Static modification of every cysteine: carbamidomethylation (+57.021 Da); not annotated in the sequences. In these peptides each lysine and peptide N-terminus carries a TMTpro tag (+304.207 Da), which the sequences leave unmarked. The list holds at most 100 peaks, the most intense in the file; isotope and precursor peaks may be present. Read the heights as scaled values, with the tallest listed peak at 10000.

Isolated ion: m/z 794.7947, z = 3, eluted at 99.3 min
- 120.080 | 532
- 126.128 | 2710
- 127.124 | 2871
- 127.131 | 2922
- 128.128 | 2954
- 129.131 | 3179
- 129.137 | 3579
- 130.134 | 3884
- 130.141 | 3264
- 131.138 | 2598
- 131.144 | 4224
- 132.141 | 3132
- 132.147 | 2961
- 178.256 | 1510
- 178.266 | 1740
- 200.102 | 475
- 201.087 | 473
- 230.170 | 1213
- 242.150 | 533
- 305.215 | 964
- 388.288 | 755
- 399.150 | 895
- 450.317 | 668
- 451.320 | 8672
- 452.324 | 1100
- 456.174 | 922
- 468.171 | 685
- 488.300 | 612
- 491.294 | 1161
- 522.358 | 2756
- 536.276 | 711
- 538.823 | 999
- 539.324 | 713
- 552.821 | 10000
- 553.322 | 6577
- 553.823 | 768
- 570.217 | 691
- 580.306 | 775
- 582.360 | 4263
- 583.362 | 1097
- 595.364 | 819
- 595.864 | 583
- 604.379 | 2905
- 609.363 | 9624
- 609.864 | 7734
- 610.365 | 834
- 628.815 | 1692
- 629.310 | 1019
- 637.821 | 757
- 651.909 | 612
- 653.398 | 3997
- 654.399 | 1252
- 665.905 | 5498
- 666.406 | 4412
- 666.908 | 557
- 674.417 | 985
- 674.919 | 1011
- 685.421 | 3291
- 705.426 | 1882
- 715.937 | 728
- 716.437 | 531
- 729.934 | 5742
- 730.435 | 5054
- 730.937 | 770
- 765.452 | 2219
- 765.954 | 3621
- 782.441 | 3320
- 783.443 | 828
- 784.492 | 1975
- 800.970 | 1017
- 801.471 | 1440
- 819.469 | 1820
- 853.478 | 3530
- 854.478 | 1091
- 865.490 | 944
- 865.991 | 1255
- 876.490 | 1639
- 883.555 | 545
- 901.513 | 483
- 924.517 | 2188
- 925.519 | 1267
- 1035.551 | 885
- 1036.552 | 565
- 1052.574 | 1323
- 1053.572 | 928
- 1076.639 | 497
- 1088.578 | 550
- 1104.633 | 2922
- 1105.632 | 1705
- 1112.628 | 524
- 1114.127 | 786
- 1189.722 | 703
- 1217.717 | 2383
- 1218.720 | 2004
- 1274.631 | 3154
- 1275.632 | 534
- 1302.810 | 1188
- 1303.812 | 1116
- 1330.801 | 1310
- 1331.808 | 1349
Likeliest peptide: RVAGSVTELIQAAEAMK
Match confidence: 0.99
Also possible: -
PTMs: only the fixed ones
Elemental formula: C91[13C]14H182N24[15N]4O31S
Theoretical neutral mass: 2381.3598 Da
Mass error: +1.1 ppm
Cleavages seen: 10 of 16
Protein: Talin-1 (Tln1, P26039)
Location: 2275-2291
Order taken from the database: R1-T7
Peak identities:
m/z 126.128: reporter ion
m/z 127.124: reporter ion
m/z 127.131: reporter ion
m/z 128.128: reporter ion
m/z 129.131: reporter ion
m/z 129.137: reporter ion
m/z 130.134: reporter ion
m/z 130.141: reporter ion
m/z 131.138: reporter ion
m/z 131.144: reporter ion
m/z 132.141: reporter ion
m/z 132.147: reporter ion
m/z 200.102: int(QA)
m/z 201.087: int(AE)
m/z 242.150: int(IQ)
m/z 305.215: cleaved tag
m/z 451.320: y1
m/z 452.324: y1 M+1
m/z 488.300: b7++
m/z 552.821: b8++
m/z 553.322: b8++ M+1
m/z 553.823: b8++ M+2
m/z 582.360: y2
m/z 583.362: y2 M+1
m/z 609.363: b9++
m/z 609.864: b9++ M+1
m/z 610.365: b9++ M+2
m/z 653.398: y3
m/z 654.399: y3 M+1
m/z 665.905: b10++
m/z 666.406: b10++ M+1
m/z 666.908: b10++ M+2
m/z 729.934: b11++
m/z 730.435: b11++ M+1
m/z 730.937: b11++ M+2
m/z 765.452: b12++
m/z 765.954: b12++ M+1
m/z 782.441: y4
m/z 783.443: y4 M+1
m/z 800.970: b13++
m/z 801.471: b13++ M+1
m/z 853.478: y5
m/z 854.478: y5 M+1
m/z 865.490: b14++
m/z 865.991: b14++ M+1
m/z 924.517: y6
m/z 925.519: y6 M+1
m/z 1035.551: y7-NH3
m/z 1036.552: y7-NH3 M+1
m/z 1052.574: y7
m/z 1053.572: y7 M+1
m/z 1076.639: a8
m/z 1104.633: b8
m/z 1105.632: b8 M+1
m/z 1189.722: a9
m/z 1217.717: b9
m/z 1218.720: b9 M+1
m/z 1302.810: a10
m/z 1303.812: a10 M+1
m/z 1330.801: b10
m/z 1331.808: b10 M+1

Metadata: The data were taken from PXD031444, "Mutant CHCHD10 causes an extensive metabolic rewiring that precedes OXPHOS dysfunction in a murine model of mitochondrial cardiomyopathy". The sample originates from Mus musculus. Sample conditions: material: heart. Proteins were digested with trypsin. How were the spectra acquired? On Orbitrap Fusion Lumos, using HCD.